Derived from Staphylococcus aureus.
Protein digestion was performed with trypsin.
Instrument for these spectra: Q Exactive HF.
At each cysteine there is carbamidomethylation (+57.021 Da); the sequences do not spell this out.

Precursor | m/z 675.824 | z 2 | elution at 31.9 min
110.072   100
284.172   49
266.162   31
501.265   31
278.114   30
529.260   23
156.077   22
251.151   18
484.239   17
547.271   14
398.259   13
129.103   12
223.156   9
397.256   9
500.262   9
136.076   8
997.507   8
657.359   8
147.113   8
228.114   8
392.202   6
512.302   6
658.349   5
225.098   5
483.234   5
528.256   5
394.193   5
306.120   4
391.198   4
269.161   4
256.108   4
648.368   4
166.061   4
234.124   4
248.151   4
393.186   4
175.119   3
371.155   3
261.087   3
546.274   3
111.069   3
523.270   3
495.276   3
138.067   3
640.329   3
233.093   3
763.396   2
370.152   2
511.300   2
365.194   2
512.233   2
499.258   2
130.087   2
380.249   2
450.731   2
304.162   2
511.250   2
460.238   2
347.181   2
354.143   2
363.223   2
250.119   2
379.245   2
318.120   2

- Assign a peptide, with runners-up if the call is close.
  HSEPHDSATTIR (99%)

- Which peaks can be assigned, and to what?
  175.119 (y1), 648.368 (y6), 763.396 (y7), 450.731 (y8^2+), 997.507 (y9), 499.258 (y9^2+), 225.098 (b2), 354.143 (b3), 110.072 (Imm-H)

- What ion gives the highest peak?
  The peak at m/z 110.072 is Imm-H: the immonium ion of histidine.